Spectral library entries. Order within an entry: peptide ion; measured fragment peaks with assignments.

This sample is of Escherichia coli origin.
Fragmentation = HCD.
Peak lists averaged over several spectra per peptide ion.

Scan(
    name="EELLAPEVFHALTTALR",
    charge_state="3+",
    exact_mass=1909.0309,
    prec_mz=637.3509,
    peaks=[
    (136.076, 8),
    (175.119, 15, "y1"),
    (199.181, 9, "internal-LL-CO"),
    (217.082, 8),
    (227.103, 19, "internal-PE"),
    (227.176, 9, "internal-LL"),
    (231.098, 20, "a2"),
    (241.082, 13, "b2-H2O"),
    (256.129, 10),
    (259.092, 34, "b2"),
    (263.139, 28),
    (271.111, 11),
    (288.203, 16, "y2"),
    (298.140, 8, "internal-APE"),
    (299.106, 21),
    (326.171, 24, "internal-PEV"),
    (354.166, 27, "b3-H2O"),
    (370.143, 28),
    (372.178, 14, "b3"),
    (439.257, 9),
    (441.762, 10, "y8^2"),
    (467.251, 12, "b4-H2O"),
    (469.209, 8),
    (561.337, 11, "y5"),
    (564.829, 13, "y10^2"),
    (629.352, 8, "y11^2"),
    (657.357, 25),
    (674.421, 20, "y6"),
    (677.878, 100, "y12^2"),
    (713.397, 51, "y13^2"),
    (745.458, 38, "y7"),
    (769.941, 10, "y14^2"),
    (792.425, 21),
    (804.425, 24),
    (882.517, 41, "y8"),
    (903.494, 11),
    (905.510, 31),
    (1018.594, 10),
    (1029.586, 34, "y9"),
    (1128.657, 9, "y10")
]
)
Reliability: 0.99